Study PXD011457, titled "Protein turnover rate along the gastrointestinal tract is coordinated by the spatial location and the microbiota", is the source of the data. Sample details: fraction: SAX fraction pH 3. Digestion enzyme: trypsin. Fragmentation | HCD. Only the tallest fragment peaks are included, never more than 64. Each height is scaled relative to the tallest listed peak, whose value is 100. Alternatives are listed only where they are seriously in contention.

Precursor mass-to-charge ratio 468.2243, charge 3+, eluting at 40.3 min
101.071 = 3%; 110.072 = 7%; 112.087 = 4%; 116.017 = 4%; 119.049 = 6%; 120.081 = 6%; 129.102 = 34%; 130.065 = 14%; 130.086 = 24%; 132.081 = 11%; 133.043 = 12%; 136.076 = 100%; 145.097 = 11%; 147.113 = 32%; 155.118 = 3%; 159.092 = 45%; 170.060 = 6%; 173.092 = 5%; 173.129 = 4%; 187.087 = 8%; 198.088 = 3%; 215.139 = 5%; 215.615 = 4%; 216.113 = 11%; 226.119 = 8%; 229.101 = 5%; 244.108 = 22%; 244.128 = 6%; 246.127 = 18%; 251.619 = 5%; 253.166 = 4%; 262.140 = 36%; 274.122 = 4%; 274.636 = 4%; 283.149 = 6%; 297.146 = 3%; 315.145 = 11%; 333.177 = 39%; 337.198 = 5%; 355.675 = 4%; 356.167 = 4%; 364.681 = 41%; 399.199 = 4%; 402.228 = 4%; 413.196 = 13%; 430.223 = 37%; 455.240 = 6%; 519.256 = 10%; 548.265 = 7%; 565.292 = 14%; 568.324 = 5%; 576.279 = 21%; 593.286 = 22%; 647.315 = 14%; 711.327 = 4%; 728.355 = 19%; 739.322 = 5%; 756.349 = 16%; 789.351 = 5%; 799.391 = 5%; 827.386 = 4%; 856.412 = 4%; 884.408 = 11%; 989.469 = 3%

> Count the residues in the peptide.
Peptide length = 11 residues.

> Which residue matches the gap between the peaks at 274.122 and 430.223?
It works out to 156.101, which fits arginine (R) (residue mass 156.101).

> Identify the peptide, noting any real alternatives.
C(cam)LRYYAGWADK
ID confidence: 99%
Not ruled out: n/a

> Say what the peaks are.
m/z 112.087: R-NH3 immonium
m/z 129.102: y1-H2O
m/z 130.086: y1-NH3
m/z 133.043: a1
m/z 136.076: Y immonium
m/z 147.113: y1
m/z 159.092: W immonium
m/z 215.615: b3²⁺
m/z 216.113: internal GW-CO
m/z 244.108: internal GW
m/z 244.128: y2-H2O
m/z 246.127: a2
m/z 251.619: y4-NH3²⁺
m/z 262.140: y2
m/z 274.122: b2
m/z 297.146: b4²⁺
m/z 315.145: internal AGW
m/z 333.177: y3
m/z 402.228: a3
m/z 413.196: b3-NH3
m/z 430.223: b3
m/z 519.256: y4
m/z 565.292: a4
m/z 576.279: y5
m/z 593.286: b4
m/z 647.315: y6
m/z 728.355: a5
m/z 739.322: b5-NH3
m/z 756.349: b5
m/z 799.391: a6
m/z 827.386: b6
m/z 856.412: a7
m/z 884.408: b7